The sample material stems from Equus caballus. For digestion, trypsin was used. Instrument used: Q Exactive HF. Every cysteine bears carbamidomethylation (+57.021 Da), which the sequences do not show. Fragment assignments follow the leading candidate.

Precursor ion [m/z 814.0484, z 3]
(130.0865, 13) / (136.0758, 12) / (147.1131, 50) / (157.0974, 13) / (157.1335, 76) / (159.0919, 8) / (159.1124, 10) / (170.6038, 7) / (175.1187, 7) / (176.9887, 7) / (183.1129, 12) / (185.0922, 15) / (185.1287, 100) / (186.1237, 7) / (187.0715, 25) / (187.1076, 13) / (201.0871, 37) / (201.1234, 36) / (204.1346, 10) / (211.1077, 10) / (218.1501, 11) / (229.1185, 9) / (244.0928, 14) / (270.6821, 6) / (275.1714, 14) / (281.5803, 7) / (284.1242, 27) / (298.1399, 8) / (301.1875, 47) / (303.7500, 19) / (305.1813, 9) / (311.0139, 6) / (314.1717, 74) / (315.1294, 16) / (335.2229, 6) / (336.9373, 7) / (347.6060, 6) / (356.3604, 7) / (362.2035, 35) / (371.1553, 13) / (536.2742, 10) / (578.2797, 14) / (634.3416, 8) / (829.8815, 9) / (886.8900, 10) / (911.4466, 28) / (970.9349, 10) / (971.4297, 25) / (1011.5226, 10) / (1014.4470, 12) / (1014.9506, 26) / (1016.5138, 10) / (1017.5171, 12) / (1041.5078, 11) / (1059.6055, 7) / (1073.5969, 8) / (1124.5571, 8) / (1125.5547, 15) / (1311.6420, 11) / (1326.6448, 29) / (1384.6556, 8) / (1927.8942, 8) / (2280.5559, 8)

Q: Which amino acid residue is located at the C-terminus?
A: Residue: lysine (K).

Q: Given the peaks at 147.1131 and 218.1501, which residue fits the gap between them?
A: Peak-to-peak difference 71.0370; matches alanine (A), residue mass 71.0371.

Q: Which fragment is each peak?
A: y1+ (147.1131); y2+ (218.1501); y3+ (275.1714); y4+ (362.2035); y6+ (578.2797); y12+ (1384.6556); y16++ (886.8900); y18++ (970.9349); y19++ (1014.4470); b2+ (185.1287); b3+ (314.1717); y1-NH3+ (130.0865); y2-NH3+ (201.1234); a2+ (157.1335); int. SP-CO (157.0974); int. VS-CO (159.1124); int. SP (185.0922); int. AD (187.0715); int. VS (187.1076); int. AE (201.0871); int. EV-H2O (211.1077); int. EV (229.1185); int. PAD (284.1242); int. SPAD (371.1553); imm. Y (136.0758); y19++ iso1 (1014.9506)

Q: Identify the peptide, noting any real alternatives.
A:
1) LAEVSPADSGEYVCRVESESGAK (prob. 99%)

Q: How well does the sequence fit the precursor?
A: Calc. m/z 814.0481, error +0.4 ppm.

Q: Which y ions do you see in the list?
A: y1, y2, y3, y4, y6, y12, y16, y18 and y19.

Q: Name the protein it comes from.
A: Basement membrane-specific heparan sulfate proteoglycan core protein (HSPG2, F7DMY7), residues 2126 to 2148.

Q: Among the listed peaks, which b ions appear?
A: b2 and b3.